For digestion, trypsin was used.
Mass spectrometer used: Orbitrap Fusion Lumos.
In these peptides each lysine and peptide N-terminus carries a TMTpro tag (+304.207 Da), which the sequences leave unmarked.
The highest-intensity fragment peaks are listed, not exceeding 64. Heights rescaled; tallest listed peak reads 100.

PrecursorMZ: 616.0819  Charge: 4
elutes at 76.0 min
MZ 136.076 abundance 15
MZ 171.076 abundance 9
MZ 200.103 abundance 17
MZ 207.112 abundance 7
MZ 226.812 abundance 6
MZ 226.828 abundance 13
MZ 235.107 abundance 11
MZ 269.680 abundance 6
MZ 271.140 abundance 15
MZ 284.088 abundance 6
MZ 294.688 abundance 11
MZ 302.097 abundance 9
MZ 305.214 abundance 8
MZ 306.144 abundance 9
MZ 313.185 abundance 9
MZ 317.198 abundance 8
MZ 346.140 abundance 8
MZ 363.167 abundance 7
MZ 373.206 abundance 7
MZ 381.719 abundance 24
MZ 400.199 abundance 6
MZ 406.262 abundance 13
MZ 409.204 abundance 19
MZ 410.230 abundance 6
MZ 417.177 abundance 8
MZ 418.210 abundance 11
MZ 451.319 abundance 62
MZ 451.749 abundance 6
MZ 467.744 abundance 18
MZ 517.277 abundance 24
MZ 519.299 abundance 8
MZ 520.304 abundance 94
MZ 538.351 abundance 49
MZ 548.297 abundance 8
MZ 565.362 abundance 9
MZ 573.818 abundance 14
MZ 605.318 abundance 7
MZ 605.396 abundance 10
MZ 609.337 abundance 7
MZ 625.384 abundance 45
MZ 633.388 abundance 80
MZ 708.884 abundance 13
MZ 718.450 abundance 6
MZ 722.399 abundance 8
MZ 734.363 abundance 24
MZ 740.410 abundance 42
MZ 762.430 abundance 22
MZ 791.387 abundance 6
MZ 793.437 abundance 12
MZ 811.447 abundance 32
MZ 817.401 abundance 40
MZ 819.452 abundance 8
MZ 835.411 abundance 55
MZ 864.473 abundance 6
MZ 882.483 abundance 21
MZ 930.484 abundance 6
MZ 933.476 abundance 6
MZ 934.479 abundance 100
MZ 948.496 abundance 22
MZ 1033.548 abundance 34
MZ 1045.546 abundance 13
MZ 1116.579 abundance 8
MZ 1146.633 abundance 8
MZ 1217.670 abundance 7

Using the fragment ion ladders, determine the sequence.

Since the precursor at m/z 616.0819 has charge 4+, its neutral mass is 2460.298 Da.

Starting from water plus a proton (19.018), the y series reads from the C-terminus:
y1 451.319: +432.301 = K(+304.21)
y2 538.351: +87.032 = S
y3 625.384: +87.033 = S
y4 740.410: +115.026 = D
y5 811.447: +71.037 = A
y6 882.483: +71.036 = A
y7 1045.546: +163.063 = Y
y8 1116.579: +71.033 = A
From the last y ion up to MH+: 1344.73 = residues left unassigned

The b ions, taken from the N-terminus, build up from a proton (1.007):
b1 406.262: +405.255 = T with the terminal +304.21
b2 520.304: +114.042 = N
b3 633.388: +113.084 = L/I
b4 762.430: +129.042 = E
b5 819.452: +57.022 = G
b6 934.479: +115.027 = D
b7 1033.548: +99.069 = V
b8 1146.633: +113.085 = L/I
b9 1217.670: +71.037 = A

Between the cleavages of b 1217.670 and y 1116.579, by the precursor mass: 128.06 = Q

Peptide match TNLEGDVLAQAYAADSSK; calc. mass 2460.299 Da. The ladders do not distinguish L from I.

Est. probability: 99%
Peaks accounted for: 451.319 [y1], 538.351 [y2], 269.680 [y2^2], 625.384 [y3], 740.410 [y4], 811.447 [y5], 882.483 [y6], 1045.546 [y7], 1116.579 [y8], 406.262 [b1], 520.304 [b2], 633.388 [b3], 762.430 [b4], 819.452 [b5], 934.479 [b6], 1033.548 [b7], 1146.633 [b8], 1217.670 [b9], 722.399 [y4-H2O], 793.437 [y5-H2O], 864.473 [y6-H2O], 605.396 [a3], 200.103 [int AQ], 207.112 [int AY-CO], 235.107 [int AY], 271.140 [int AQA], 284.088 [int EGD-H2O], 302.097 [int EGD], 306.144 [int AYA], 313.185 [int LAQ], 363.167 [int QAY], 136.076 [Imm-Y], 305.214 [whole tag]